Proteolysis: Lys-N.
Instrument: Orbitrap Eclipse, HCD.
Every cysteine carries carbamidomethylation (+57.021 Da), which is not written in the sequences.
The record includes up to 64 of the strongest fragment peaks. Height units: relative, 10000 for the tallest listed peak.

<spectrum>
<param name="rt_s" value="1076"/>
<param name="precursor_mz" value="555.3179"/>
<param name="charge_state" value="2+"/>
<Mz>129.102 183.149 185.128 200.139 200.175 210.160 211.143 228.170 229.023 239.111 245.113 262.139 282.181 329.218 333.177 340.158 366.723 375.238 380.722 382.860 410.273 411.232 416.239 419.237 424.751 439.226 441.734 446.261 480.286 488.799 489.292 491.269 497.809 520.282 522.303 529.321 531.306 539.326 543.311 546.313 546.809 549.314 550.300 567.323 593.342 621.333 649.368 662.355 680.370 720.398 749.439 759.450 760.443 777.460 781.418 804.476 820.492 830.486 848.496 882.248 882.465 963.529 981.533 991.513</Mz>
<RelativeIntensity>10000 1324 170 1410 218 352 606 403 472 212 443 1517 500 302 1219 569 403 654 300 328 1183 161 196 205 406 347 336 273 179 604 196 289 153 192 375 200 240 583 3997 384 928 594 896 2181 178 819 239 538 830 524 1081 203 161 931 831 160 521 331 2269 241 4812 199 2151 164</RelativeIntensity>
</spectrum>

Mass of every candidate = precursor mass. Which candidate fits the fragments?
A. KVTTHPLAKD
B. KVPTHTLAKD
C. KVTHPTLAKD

Option: A; peptide: KVTTHPLAKD. Count of matched b and y ions: 17 for A, 12 for B and 14 for C.

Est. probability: 99%
Annotation:
185.128	internal LA
200.139	internal AK
200.175	a2
210.160	b2-H2O
211.143	b2-NH3
228.170	b2
239.111	internal TH
245.113	y2-NH3
262.139	y2
282.181	internal PLA
329.218	b3
333.177	y3
340.158	internal TTH
380.722	b7-NH3++
410.273	internal PLAK
416.239	b8-NH3++
419.237	internal HPLA
424.751	b8++
439.226	internal VTTH
441.734	y8++
446.261	y4
480.286	b9-NH3++
488.799	b9++
491.269	y9++
539.326	a5
543.311	y5
546.313	p-H2O++
546.809	p-NH3++
549.314	b5-H2O
550.300	b5-NH3
567.323	b5
662.355	y6-H2O
680.370	y6
759.450	b7-H2O
777.460	b7
781.418	y7
830.486	b8-H2O
848.496	b8
882.465	y8
963.529	y9-H2O
981.533	y9